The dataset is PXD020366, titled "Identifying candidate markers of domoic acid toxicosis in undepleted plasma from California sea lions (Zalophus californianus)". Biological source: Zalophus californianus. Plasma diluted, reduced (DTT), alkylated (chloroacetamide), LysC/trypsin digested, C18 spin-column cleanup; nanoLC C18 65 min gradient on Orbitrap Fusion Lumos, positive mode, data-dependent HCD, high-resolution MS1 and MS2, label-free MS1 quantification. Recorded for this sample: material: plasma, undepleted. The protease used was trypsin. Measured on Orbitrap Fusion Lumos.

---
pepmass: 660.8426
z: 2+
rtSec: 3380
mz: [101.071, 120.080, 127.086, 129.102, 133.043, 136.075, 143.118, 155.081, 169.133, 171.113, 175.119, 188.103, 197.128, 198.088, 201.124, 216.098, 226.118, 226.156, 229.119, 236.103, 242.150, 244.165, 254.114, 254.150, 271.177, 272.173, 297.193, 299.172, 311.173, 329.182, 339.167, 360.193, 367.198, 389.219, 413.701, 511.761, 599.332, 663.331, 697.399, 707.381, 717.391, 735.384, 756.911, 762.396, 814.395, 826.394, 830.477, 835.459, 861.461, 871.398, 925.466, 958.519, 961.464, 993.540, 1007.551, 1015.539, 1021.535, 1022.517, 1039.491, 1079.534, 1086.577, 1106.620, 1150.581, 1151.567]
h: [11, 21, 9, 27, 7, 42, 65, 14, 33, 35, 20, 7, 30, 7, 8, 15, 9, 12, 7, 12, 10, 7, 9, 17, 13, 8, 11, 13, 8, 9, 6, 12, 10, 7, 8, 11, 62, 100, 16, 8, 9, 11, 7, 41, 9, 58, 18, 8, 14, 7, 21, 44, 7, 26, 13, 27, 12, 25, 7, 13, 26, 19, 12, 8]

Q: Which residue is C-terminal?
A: R (arginine).

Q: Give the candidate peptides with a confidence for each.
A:
* GIAGPVYPM(ox)FPR, confident

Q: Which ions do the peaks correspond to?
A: imm(F) (120.080); imm(Y) (136.075); a2 (143.118); b2 (171.113); y1 (175.119); internal AGP (226.118); b3 (242.150); internal GPV (254.150); a4 (271.177); y2 (272.173); b4 (299.172); internal PVY (360.193); y6(2+) (413.701); y8(2+) (511.761); y5-CH4SO (599.332); y5 (663.331); y6-CH4SO (762.396); y6 (826.394); y7-CH4SO (861.461); y7 (925.466); y8-CH4SO (958.519); y9-CH4SO (1015.539); y8 (1022.517); y9 (1079.534); y10-CH4SO (1086.577); y10 (1150.581)

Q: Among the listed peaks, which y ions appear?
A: y1, y2, y5, y6, y7, y8, y9 and y10.

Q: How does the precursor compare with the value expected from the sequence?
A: The error is +0.8 ppm, given a calculated m/z of 660.8421.

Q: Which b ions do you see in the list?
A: b2, b3 and b4.